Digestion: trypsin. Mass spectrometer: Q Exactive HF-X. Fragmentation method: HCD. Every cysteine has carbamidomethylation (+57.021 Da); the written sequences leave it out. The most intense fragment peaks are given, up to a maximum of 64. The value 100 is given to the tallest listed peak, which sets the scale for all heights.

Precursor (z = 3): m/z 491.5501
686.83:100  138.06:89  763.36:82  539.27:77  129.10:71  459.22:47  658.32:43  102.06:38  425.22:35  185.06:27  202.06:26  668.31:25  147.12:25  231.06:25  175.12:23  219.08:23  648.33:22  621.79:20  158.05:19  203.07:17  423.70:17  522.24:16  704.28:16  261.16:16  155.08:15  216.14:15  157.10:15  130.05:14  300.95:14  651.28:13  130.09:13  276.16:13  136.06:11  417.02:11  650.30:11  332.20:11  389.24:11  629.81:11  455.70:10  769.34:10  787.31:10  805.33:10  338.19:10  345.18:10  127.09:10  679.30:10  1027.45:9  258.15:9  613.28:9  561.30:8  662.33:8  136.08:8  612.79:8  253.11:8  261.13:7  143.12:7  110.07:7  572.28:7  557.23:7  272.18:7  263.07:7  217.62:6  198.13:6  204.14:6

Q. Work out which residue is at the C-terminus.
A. Residue: arginine (R).

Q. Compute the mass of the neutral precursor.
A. Computed: 1471.628 Da. Method: (m/z − 1.00728) × 3.

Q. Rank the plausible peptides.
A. N[Deamidated]DSKEETENSYR 99%

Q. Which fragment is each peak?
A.
* 102.06 = imm. E
* 136.08 = imm. Y
* 175.12 = y1+
* 203.07 = a2+
* 231.06 = b2+
* 261.13 = y4-H2O++
* 338.19 = y2+
* 345.18 = SKE internal
* 425.22 = y3+
* 522.24 = y4-NH3+
* 539.27 = y4+
* 557.23 = b5-H2O+
* 612.79 = y10-H2O++
* 613.28 = y10-NH3++
* 621.79 = y10++
* 650.30 = y5-H2O+
* 651.28 = y5-NH3+
* 668.31 = y5+
* 679.30 = y11++
* 704.28 = b6+
* 769.34 = y6+
* 787.31 = b7-H2O+
* 805.33 = b7+
* 1027.45 = y8+

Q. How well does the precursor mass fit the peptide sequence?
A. The deviation from the calculated m/z of 491.5427 is +15.0 ppm.